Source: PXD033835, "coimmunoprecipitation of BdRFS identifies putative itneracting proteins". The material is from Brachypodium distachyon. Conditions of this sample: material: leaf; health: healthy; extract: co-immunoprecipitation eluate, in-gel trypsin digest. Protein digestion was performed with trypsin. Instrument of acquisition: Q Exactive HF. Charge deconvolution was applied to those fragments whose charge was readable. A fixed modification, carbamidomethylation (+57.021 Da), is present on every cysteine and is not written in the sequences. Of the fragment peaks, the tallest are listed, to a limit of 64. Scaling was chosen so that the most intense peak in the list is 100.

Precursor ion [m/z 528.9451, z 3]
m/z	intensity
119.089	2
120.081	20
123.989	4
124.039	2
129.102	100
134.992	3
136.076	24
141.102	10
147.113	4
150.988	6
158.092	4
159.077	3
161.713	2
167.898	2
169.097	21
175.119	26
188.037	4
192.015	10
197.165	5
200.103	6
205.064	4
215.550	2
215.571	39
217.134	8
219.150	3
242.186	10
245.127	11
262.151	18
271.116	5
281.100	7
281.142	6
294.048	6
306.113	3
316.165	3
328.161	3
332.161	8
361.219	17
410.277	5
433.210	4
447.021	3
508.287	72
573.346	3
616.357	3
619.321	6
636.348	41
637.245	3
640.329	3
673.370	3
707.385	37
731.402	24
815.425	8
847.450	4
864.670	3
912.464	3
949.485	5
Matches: {"KLPAYTGM[+15.9949]AQFVSR": "secure"}
PTMs: oxidation on M8; Molecular formula: C71H113N19O20S; Calculated monoisotopic mass: 1583.8130 Da; Explained intensity: 59%; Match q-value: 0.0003; Neutral mass: 1583.813 Da
Matched peaks: y1 (175.119) | y2 (262.151) | y3 (361.219) | y4 (508.287) | y5 (636.348) | y6 (707.385) | b2 (242.186) | b4 (410.277) | b5 (573.346) | b7 (731.402) | b9 (949.485) | y1-NH3 (158.092) | y2-NH3 (245.127) | y5-NH3 (619.321) | internal-PA-CO (141.102) | internal-TG (159.077) | internal-PA (169.097) | internal-AQ (200.103) | internal-GM[+15.9949] (205.064) | internal-TGM[+15.9949] (306.113) | internal-PAY (332.161) | internal-PAYT (433.210) | immonium F (120.081) | immonium Y (136.076)